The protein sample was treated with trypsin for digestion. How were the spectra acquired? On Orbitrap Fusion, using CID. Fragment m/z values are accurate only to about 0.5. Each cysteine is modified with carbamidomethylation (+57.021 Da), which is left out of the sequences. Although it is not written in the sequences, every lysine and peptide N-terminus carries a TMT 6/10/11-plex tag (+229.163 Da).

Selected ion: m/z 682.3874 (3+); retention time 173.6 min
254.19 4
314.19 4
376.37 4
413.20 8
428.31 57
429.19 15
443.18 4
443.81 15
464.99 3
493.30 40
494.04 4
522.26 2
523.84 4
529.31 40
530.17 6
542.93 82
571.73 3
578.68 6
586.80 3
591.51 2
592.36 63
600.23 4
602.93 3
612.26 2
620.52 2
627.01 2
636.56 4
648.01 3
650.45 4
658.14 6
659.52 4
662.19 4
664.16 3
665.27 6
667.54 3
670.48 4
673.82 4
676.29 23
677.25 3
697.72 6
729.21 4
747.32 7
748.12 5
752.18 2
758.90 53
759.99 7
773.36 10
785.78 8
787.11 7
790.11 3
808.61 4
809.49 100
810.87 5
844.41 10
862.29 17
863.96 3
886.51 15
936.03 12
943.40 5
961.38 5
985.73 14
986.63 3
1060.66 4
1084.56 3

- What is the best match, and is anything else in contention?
    ESDLVIVVVDAFTPGVR: 0.99

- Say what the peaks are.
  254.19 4 ?
314.19 4 y3-NH3
376.37 4 ?
413.20 8 ?
428.31 57 y4
429.19 15 y4 iso1
443.18 4 ?
443.81 15 b6 2+
464.99 3 ?
493.30 40 b7 2+
494.04 4 ?
522.26 2 ?
523.84 4 ?
529.31 40 y5
530.17 6 y5 iso1
542.93 82 b8 2+
571.73 3 ?
578.68 6 ?
586.80 3 ?
591.51 2 ?
592.36 63 b9 2+
600.23 4 ?
602.93 3 ?
612.26 2 ?
620.52 2 ?
627.01 2 ?
636.56 4 ?
648.01 3 ?
650.45 4 ?
658.14 6 ?
659.52 4 ?
662.19 4 ?
664.16 3 ?
665.27 6 ?
667.54 3 ?
670.48 4 ?
673.82 4 ?
676.29 23 y6
677.25 3 y6 iso1
697.72 6 ?
729.21 4 ?
747.32 7 y7
748.12 5 ?
752.18 2 ?
758.90 53 b12 2+
759.99 7 ?
773.36 10 b5
785.78 8 ?
787.11 7 ?
790.11 3 ?
808.61 4 ?
809.49 100 b13 2+
810.87 5 ?
844.41 10 y16 2+ or y8-H2O
862.29 17 y8
863.96 3 ?
886.51 15 b6 or b15 2+
936.03 12 b16 2+
943.40 5 ?
961.38 5 y9
985.73 14 b7
986.63 3 b7 iso1
1060.66 4 y10
1084.56 3 b8

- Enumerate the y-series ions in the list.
  y4, y5, y6, y7, y8, y9 and y10.

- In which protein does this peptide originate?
  Hydrogenase maturase HydF (M4QSK6), residues 148 to 164 (other genes whose proteins hold it: 1).

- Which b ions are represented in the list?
  b5, b6, b7, b8, b9, b12, b13 and b16.